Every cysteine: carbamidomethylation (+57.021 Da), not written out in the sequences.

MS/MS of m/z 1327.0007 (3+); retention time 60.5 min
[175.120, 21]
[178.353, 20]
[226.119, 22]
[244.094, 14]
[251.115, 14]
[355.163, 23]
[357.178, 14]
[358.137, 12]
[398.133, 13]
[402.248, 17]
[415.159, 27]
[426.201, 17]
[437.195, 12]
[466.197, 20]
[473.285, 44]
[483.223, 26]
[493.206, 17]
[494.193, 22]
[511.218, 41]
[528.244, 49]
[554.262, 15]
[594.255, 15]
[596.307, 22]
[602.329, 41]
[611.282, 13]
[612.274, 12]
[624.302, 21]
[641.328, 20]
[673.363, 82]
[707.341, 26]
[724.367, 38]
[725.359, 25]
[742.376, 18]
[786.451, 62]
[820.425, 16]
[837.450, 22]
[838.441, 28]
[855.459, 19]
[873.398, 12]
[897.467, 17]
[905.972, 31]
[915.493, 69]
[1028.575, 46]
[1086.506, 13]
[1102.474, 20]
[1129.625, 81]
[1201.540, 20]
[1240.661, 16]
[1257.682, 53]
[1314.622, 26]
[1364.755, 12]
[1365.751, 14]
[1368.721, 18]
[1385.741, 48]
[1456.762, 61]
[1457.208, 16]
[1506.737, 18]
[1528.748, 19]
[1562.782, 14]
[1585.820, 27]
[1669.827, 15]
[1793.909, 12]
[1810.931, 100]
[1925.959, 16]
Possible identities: {"IGNNEITILVNDAEKNSDIDPQEAQQTLEIAEANLR": "99%"}
Modified residues: none
Elemental formula: C167H276N48O64
Matched intensity: 69%
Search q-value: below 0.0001
From protein: ATP synthase epsilon chain, chloroplastic (atpE, P09468)
Residues: 69-104
Protein's organism: Arabidopsis thaliana
Precursor neutral mass: 3977.980 Da
Labelled peaks: y(1) at 175.120, internal-PQ at 226.119, internal-NE at 244.094, internal-PQE at 355.163, internal-NEI at 357.178, internal-NNE at 358.137, y(3) at 402.248, internal-GNNE at 415.159, internal-PQEA at 426.201, y(4) at 473.285, b(5)-NH3 at 511.218, b(5) at 528.244, internal-PQEAQ at 554.262, y(5) at 602.329, b(6)-NH3 at 624.302, b(6) at 641.328, y(6) at 673.363, b(7)-H2O at 724.367, b(7) at 742.376, y(7) at 786.451, b(8)-H2O at 837.450, b(8)-NH3 at 838.441, b(8) at 855.459, y(16)^2 at 905.972, y(8) at 915.493, y(9) at 1028.575, y(10) at 1129.625, y(11)-NH3 at 1240.661, y(11) at 1257.682, y(12)-NH3 at 1368.721, y(12) at 1385.741, y(28)^2 at 1562.782, y(14) at 1585.820, y(16)-NH3 at 1793.909, y(16) at 1810.931, y(17) at 1925.959

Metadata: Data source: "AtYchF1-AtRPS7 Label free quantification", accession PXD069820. Taxonomy: Arabidopsis thaliana. Recorded for this sample: material: whole seedlings; time: 11 days old. Enzymatic digestion was performed using trypsin. Instrument = Orbitrap Fusion Lumos; fragmentation = HCD.